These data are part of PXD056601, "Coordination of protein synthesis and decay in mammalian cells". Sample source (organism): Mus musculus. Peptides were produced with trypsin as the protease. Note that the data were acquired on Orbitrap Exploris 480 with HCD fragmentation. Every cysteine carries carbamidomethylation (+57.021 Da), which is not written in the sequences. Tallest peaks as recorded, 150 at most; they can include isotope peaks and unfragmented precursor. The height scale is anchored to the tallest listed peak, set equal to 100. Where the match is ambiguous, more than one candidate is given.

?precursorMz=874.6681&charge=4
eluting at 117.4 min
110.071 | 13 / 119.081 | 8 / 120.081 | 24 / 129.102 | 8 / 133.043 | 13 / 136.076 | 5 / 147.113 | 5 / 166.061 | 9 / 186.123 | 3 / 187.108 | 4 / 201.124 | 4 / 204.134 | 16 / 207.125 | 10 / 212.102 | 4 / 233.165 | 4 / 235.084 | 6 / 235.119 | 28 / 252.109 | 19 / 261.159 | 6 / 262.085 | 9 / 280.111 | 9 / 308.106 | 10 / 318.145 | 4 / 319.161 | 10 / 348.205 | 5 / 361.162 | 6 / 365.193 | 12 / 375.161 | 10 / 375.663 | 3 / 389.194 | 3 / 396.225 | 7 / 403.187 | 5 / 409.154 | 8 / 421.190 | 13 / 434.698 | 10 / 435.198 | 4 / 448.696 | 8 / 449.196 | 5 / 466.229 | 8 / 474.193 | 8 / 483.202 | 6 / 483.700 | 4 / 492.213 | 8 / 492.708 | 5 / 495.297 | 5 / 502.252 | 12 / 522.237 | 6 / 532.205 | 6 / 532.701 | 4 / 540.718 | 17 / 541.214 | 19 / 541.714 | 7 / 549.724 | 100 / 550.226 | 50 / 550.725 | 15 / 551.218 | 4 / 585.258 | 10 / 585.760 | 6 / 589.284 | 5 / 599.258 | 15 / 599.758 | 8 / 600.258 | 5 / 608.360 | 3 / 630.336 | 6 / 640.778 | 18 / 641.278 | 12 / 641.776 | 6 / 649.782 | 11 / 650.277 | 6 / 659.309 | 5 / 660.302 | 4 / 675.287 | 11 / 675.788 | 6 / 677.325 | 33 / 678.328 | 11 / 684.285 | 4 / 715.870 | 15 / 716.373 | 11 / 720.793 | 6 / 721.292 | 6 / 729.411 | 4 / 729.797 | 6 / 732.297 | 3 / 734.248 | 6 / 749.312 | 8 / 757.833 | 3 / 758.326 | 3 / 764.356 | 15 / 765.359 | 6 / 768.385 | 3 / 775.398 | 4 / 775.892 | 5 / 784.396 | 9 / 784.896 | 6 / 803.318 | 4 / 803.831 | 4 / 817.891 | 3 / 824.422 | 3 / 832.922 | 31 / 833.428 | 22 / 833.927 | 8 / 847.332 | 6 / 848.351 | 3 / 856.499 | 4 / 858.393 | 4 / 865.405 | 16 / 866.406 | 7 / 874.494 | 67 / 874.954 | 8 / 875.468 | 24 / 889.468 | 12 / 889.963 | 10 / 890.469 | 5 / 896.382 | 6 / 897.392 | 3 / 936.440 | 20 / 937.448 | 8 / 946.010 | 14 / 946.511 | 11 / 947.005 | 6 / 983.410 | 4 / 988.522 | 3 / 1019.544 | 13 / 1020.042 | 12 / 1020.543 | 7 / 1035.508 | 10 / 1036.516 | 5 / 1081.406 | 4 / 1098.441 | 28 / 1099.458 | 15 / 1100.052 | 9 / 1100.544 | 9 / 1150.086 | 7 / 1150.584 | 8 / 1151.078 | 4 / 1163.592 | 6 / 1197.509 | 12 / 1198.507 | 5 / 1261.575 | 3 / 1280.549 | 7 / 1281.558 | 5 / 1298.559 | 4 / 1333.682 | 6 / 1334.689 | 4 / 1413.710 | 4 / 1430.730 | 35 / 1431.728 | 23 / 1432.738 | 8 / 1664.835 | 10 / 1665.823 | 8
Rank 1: NHIHSCFSDVTCFLLPHPGLQVATSPNFDGK (confident)
Modifications: only the fixed ones; Elemental formula: C155H231N43O46S2; Precursor mass error: -1.9 ppm; Explained intensity: 77%; Cleavages seen: 26 of 30; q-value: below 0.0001; Source protein: Atlastin-3 (Atl3, Q91YH5); Position in protein: 251-281; Species: Mus musculus; Measured neutral mass: 3494.643 Da
Matched peaks:
immonium H: 110.071
immonium F: 120.081
y1-18: 129.102
immonium C(cam): 133.043
y1: 147.113
y2-18: 186.123
y2-17: 187.108
internal-VT: 201.124
y2: 204.134
internal-PH-28: 207.125
internal-PN: 212.102
internal-FL-28: 233.165
b2-17: 235.084
internal-PH: 235.119
b2: 252.109
internal-FL: 261.159
internal-TC: 262.085
internal-CF-28: 280.111
internal-CF: 308.106
y3: 319.161
internal-LPH: 348.205
b3: 365.193
b6^2: 375.161
b6^2 13C: 375.663
internal-PHPG: 389.194
internal-PGLQ: 396.225
internal-TCF: 409.154
internal-CFL: 421.190
b7^2: 448.696
b7^2 13C: 449.196
y4: 466.229
b8-18^2: 483.202
b8-18^2 13C: 483.700
b8^2: 492.213
b4: 502.252
internal-TCFL: 522.237
b9-18^2: 540.718
b9-17^2: 541.214
b9-17^2 13C: 541.714
b9^2: 549.724
b9^2 13C: 550.226
b9^2 13C2: 550.725
b5: 589.284
b10^2: 599.258
b10^2 13C: 599.758
b10^2 13C2: 600.258
internal-PHPGLQ: 630.336
b11-18^2: 640.778
b11-18^2 13C: 641.278
b11-18^2 13C2: 641.776
b11^2: 649.782
y6-18: 659.309
y6-17: 660.302
y6: 677.325
y6 13C: 678.328
y14^2: 715.870
y14^2 13C: 716.373
b12-18^2: 720.793
b12-18^2 13C: 721.292
b12^2: 729.797
b6: 749.312
y7: 764.356
y7 13C: 765.359
y15-18^2: 775.398
y15^2: 784.396
y15^2 13C: 784.896
y16^2: 832.922
y16^2 13C: 833.428
y16^2 13C2: 833.927
y8: 865.405
y8 13C: 866.406
y17^2: 889.468
y17^2 13C: 889.963
y17^2 13C2: 890.469
b7: 896.382
b7 13C: 897.392
y9: 936.440
y9 13C: 937.448
y18^2: 946.010
y18^2 13C: 946.511
y18^2 13C2: 947.005
b8: 983.410
y19^2: 1019.544
y19^2 13C: 1020.042
y19^2 13C2: 1020.543
y10: 1035.508
y10 13C: 1036.516
b9-17: 1081.406
b9: 1098.441
y21^2: 1150.086
y21^2 13C: 1150.584
y21^2 13C2: 1151.078
b10: 1197.509
b10 13C: 1198.507
b11-18: 1280.549
b11-18 13C: 1281.558
b11: 1298.559
y13: 1333.682
y13 13C: 1334.689
y14-17: 1413.710
y14: 1430.730
y14 13C: 1431.728
y14 13C2: 1432.738
y16: 1664.835